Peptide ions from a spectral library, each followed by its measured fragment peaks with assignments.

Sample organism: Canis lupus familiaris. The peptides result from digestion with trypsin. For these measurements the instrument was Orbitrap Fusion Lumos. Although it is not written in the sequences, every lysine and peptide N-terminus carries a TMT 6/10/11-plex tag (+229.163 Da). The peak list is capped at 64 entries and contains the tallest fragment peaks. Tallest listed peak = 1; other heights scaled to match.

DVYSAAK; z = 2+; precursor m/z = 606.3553
mz[110.071]=0.102
mz[111.771]=0.061
mz[121.957]=0.072
mz[136.075]=0.162 [Imm-Y]
mz[149.632]=0.069
mz[160.254]=0.080
mz[175.118]=0.104
mz[179.366]=0.080
mz[219.325]=0.077
mz[230.170]=1.000 [cleaved tag]
mz[248.180]=0.392
mz[273.211]=0.129
mz[345.197]=0.819 [b1]
mz[376.276]=0.458 [y1]
mz[416.269]=0.265 [a2]
mz[424.392]=0.089
mz[444.265]=0.467 [b2]
mz[447.312]=0.214 [y2]
mz[473.330]=0.096
mz[477.325]=0.100
mz[503.246]=0.085
mz[518.349]=0.278 [y3]
mz[574.344]=0.167
mz[694.359]=0.259 [b4]
mz[747.388]=0.118 [b5-H2O]
mz[761.437]=0.088
mz[765.399]=0.322 [b5]
mz[768.444]=0.465 [y5]
mz[836.434]=0.191 [b6]
mz[867.293]=0.091
mz[867.516]=0.313 [y6]
mz[982.537]=0.168
mz[1053.580]=0.453
mz[1056.584]=0.583
mz[1064.335]=0.093
Conf.: firm, 98%

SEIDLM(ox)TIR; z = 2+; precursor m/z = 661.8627
mz[116.070]=0.016
mz[122.266]=0.011
mz[124.365]=0.010
mz[145.412]=0.012
mz[148.124]=0.012
mz[148.700]=0.012
mz[155.192]=0.012
mz[158.093]=0.017 [y1-NH3]
mz[173.149]=0.023
mz[175.118]=0.164 [y1]
mz[187.144]=0.024
mz[195.171]=0.012
mz[202.769]=0.021
mz[230.170]=0.153 [cleaved tag]
mz[248.181]=0.027
mz[288.203]=0.047 [y2]
mz[317.202]=0.031 [b1]
mz[331.219]=0.016
mz[359.212]=0.045
mz[372.223]=0.027 [y3-NH3]
mz[376.276]=0.042
mz[387.540]=0.015
mz[389.251]=0.019 [y3]
mz[397.220]=0.028
mz[444.257]=0.022
mz[446.244]=0.055 [b2]
mz[472.295]=0.021
mz[522.995]=0.074
mz[536.374]=0.022
mz[559.329]=0.046 [b3]
mz[585.372]=0.199 [y5-CH4SO]
mz[594.827]=0.054
mz[607.850]=0.040
mz[620.859]=0.031
mz[621.808]=0.042
mz[636.392]=0.026
mz[646.362]=0.040 [a4]
mz[649.375]=0.018 [y5]
mz[652.849]=0.019
mz[654.352]=0.035
mz[674.357]=0.311 [b4]
mz[687.365]=0.042
mz[759.446]=0.055 [a5]
mz[761.380]=0.034
mz[787.437]=0.122 [b5]
mz[870.476]=0.061 [b6-CH4SO]
mz[934.481]=0.028 [b6]
mz[942.524]=0.028 [y8-CH4SO]
mz[953.515]=0.028
mz[971.528]=0.048 [b7-CH4SO]
mz[1029.554]=0.039
mz[1083.577]=0.018
mz[1086.576]=0.023
mz[1101.592]=0.030
mz[1103.607]=0.133
mz[1164.663]=0.035
mz[1165.643]=0.037
mz[1167.672]=0.019
mz[1258.722]=1.000
Conf.: firm, 99%

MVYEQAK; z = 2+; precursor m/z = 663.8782
mz[104.068]=0.024
mz[119.785]=0.033
mz[120.931]=0.027
mz[136.075]=0.086 [Imm-Y]
mz[147.951]=0.042
mz[147.960]=0.081
mz[147.969]=0.141
mz[147.979]=0.135
mz[147.988]=0.080
mz[147.998]=0.042
mz[152.211]=0.038
mz[173.149]=0.096
mz[175.119]=0.048
mz[186.153]=0.091
mz[210.539]=0.046
mz[216.774]=0.039
mz[221.210]=0.040
mz[230.170]=1.000 [cleaved tag]
mz[240.709]=0.041
mz[248.180]=0.072
mz[254.587]=0.040
mz[278.129]=0.048
mz[284.993]=0.044
mz[313.243]=0.049
mz[315.318]=0.046
mz[333.215]=0.296 [a1]
mz[351.876]=0.042
mz[361.211]=0.695 [b1]
mz[376.276]=0.334 [y1]
mz[432.285]=0.178 [a2]
mz[447.314]=0.244 [y2]
mz[460.279]=0.371 [b2]
mz[466.279]=0.048
mz[472.075]=0.049
mz[524.999]=0.307
mz[550.294]=0.057
mz[558.341]=0.050 [y3-NH3]
mz[571.816]=0.105
mz[575.372]=0.292 [y3]
mz[595.348]=0.105 [a3]
mz[623.345]=0.202 [b3]
mz[655.370]=0.062 [parent-NH3++]
mz[704.415]=0.124 [y4]
mz[752.386]=0.316 [b4]
mz[792.900]=0.044
mz[809.702]=0.048
mz[812.418]=0.045
mz[867.480]=0.394 [y5]
mz[880.445]=0.208 [b5]
mz[951.484]=0.119 [b6]
mz[966.547]=0.248 [y6]
mz[969.491]=0.076
mz[1079.425]=0.044
mz[1097.585]=0.224
mz[1154.607]=0.058
mz[1168.622]=0.118
mz[1169.625]=0.281
mz[1171.635]=0.383
mz[1172.632]=0.773
Conf.: firm, 99%

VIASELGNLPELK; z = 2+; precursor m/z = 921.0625
mz[111.167]=0.047
mz[113.983]=0.055
mz[119.680]=0.054
mz[136.889]=0.052
mz[140.089]=0.061
mz[148.676]=0.059
mz[152.951]=0.054
mz[166.506]=0.063
mz[178.294]=0.068
mz[178.546]=0.061
mz[188.479]=0.071
mz[195.749]=0.074
mz[222.568]=0.072
mz[230.170]=0.585 [cleaved tag]
mz[246.809]=0.076
mz[301.243]=0.297 [a1]
mz[329.238]=0.593 [b1]
mz[329.527]=0.071
mz[331.255]=0.077
mz[341.576]=0.091
mz[376.276]=0.261 [y1]
mz[442.322]=0.313 [b2]
mz[469.654]=0.093
mz[489.360]=0.194 [y2]
mz[497.496]=0.089
mz[513.360]=0.296 [b3]
mz[561.333]=0.098
mz[600.395]=0.137 [b4]
mz[683.869]=0.086
mz[686.479]=0.098
mz[714.458]=0.103
mz[715.456]=1.000 [y4]
mz[729.435]=0.502 [b5]
mz[742.838]=0.091
mz[828.540]=0.124 [y5]
mz[842.520]=0.265 [b6]
mz[899.540]=0.235 [b7]
mz[999.601]=0.226 [y7]
mz[1013.583]=0.443 [b8]
mz[1112.690]=0.091 [y8]
mz[1126.672]=0.293 [b9]
mz[1130.445]=0.101
mz[1326.460]=0.100
mz[1512.876]=0.141 [y12]
Conf.: firm, 99%